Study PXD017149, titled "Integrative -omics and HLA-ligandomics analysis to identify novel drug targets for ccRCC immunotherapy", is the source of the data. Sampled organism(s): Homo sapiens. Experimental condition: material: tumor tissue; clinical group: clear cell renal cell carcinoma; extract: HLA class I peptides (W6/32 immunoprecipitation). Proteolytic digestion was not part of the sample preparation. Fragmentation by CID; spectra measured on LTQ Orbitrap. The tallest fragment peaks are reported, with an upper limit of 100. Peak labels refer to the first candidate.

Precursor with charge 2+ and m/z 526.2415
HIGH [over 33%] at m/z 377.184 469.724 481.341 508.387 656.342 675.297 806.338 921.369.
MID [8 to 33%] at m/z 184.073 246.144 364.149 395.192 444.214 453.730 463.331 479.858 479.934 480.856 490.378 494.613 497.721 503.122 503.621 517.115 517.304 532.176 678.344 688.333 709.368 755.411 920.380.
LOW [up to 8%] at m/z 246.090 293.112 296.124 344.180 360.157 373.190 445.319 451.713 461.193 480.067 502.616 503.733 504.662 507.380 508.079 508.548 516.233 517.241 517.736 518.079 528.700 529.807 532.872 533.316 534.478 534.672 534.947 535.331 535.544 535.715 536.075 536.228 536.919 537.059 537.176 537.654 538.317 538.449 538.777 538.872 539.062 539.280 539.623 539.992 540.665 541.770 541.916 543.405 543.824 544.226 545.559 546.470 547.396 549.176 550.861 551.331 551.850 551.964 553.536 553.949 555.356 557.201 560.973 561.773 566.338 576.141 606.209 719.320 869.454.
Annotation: {"246.144": "y2 +NL", "377.184": "y3 +M", "688.333": "y6 +PDV", "293.112": "b2 +YE", "364.149": "b3 +A", "675.297": "b6 +PDV", "806.338": "b7 +M", "920.380": "b8 +N", "360.157": "y3-NH3"}
What it could be:
#1 YEAPDVMNL (prob. 99%)
Modified residues: none
Elemental formula: C46H70N10O16S
Error: -0.7 ppm
Share of listed intensity explained: 26%
Protein: Nucleoporin SEH1 (SEH1L, Q96EE3)
Organism: Homo sapiens
Measured neutral mass: 1050.468 Da
Order taken from the database: Y1-E2, P4-V6